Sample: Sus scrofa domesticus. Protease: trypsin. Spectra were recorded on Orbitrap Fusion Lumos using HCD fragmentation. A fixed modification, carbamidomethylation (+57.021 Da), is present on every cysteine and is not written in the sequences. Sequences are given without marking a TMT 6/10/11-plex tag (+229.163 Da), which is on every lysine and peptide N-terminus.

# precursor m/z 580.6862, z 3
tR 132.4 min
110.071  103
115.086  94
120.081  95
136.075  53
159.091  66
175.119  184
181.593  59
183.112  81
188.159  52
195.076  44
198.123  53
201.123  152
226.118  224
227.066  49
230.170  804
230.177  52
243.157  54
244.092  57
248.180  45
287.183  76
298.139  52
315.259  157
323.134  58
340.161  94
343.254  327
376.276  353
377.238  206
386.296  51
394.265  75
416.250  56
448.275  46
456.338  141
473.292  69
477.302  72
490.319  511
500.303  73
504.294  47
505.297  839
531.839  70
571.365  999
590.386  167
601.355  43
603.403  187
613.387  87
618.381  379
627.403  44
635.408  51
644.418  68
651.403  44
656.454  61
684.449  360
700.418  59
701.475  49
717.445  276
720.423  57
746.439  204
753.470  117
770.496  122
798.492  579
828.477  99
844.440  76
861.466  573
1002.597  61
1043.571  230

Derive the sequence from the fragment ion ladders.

The precursor sits at m/z 580.6862 with charge 3+, so the neutral mass is 1739.037 Da.

The y series goes from the C-terminus, and its starting value is water plus a proton (19.018):
y1 376.276: +357.258 = K(+229.16)
y2 490.319: +114.043 = N
y3 603.403: +113.084 = L/I
y4 717.445: +114.042 = N
MH+ - last y ion: 1022.60 = an unassigned stretch

Starting from a proton (1.007), the b series reads from the N-terminus:
b1 343.254: +342.247 = L/I with the terminal +229.16
b2 456.338: +113.084 = L/I
b3 571.365: +115.027 = D
b4 684.449: +113.084 = L/I
b5 798.492: +114.043 = N

From b 798.492, y 717.445 and the neutral mass: 225.11 = maybe P + Q; order not shown

What the steps support is LLDLN{225.11}NLNK; they leave the rest open. Leu and Ile weigh the same, so both are written L.

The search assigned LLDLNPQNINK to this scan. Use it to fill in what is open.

225.11: PQ, 225.111 by calculation
Its calculated mass is 1739.035 Da, and the precursor gives 1739.037.

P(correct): 0.99
Matched peaks: b3 at 571.365, tag ion at 230.170, b5 at 798.492, y2 at 490.319, b4 at 684.449, y1 at 376.276, b1 at 343.254, y4 at 717.445, y3 at 603.403, a1 at 315.259, b2 at 456.338, a5 at 770.496, y5-NH3 at 828.477, internal NPQ at 340.161, y2-NH3 at 473.292, a4 at 656.454, y4-NH3 at 700.418